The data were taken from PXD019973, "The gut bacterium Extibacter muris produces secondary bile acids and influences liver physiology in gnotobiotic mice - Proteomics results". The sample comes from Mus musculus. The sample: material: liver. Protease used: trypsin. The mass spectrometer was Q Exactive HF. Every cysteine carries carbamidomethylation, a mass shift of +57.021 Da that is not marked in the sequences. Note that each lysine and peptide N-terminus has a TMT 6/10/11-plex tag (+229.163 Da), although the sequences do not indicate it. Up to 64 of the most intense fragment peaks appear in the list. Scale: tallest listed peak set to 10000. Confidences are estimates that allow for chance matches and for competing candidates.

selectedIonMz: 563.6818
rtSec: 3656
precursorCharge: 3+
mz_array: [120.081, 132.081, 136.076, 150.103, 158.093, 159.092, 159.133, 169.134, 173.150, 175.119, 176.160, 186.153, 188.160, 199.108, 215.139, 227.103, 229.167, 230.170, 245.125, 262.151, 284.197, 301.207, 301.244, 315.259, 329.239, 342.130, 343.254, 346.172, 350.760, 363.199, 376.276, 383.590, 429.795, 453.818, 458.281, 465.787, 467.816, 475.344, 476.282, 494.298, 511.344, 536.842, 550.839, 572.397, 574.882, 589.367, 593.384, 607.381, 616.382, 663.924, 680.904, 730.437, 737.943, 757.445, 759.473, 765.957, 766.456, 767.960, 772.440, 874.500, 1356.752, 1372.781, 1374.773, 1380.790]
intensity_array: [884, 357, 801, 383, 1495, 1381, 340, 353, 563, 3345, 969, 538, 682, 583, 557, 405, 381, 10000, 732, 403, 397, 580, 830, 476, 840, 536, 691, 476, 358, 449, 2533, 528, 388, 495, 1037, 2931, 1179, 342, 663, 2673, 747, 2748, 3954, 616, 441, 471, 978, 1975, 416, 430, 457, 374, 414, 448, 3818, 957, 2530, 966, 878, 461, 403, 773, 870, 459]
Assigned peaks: 158.09: y1-NH3, 175.12: y1, 230.17: intact tag, 245.13: y2-NH3, 262.15: y2, 284.20: internal GLI, 301.24: a1, 329.24: b1, 346.17: y3-NH3, 363.20: y3, 458.28: b2, 465.79: b4++, 476.28: y4, 494.30: b5++, 550.84: b6++, 589.37: y5, 607.38: b7++, 616.38: y9++, 663.92: b8++, 680.90: y10++, 759.47: y7, 874.50: y8
ID: VEKDGLILTSR
Est. probability: 0.99
Formula: C69[13C]8H135N17[15N]2O22
Explained intensity: 55%
Bond coverage: 10 of 10
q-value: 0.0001
Source protein: Parkinson disease protein 7 homolog (Park7, Q99LX0)
Protein positions: 146-156
Organism: Mus musculus
Observed mass: 1688.024 Da
Order not shown by the fragments: none